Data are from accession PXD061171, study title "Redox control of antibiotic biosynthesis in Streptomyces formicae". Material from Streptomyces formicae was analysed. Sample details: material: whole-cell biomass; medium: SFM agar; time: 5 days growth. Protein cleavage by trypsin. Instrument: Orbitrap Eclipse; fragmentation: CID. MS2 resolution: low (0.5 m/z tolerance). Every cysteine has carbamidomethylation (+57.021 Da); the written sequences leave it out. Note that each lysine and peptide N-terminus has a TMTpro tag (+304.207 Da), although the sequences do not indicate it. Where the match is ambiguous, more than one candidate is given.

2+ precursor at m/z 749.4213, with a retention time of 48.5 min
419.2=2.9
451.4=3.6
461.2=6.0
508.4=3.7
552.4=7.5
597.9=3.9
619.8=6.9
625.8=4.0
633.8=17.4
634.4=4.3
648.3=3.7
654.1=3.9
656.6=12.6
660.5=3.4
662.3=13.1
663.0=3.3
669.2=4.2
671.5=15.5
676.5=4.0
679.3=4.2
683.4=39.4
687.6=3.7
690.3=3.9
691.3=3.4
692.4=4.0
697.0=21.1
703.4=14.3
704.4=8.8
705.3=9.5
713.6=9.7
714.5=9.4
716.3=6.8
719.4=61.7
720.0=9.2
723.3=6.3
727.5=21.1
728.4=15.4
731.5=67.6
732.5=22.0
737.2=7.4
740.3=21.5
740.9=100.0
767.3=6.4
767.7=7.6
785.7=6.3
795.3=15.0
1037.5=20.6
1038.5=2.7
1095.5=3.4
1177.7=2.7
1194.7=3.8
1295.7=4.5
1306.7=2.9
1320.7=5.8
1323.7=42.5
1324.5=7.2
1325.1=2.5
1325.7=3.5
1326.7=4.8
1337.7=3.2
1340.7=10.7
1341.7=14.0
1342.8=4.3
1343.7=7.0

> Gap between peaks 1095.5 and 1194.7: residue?
A gap of 99.2 fits valine (V), residue mass 99.1.

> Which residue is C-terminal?
R (arginine).

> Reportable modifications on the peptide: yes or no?
No, nothing to report.

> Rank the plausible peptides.
RLEATGYVER [0.95]

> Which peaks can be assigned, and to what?
1323.7 -> b9; 740.3 -> precursor-H2O++; 1037.5 -> y9; 795.3 -> y7; 703.4 -> b3; 662.3 -> b9++; 1324.5 -> b9 M+1; 461.2 -> b1; 1295.7 -> a9; 1194.7 -> b8; 1095.5 -> b7; 1306.7 -> b9-NH3; 1038.5 -> y9 M+1; 1177.7 -> b8-NH3

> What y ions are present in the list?
y7 and y9.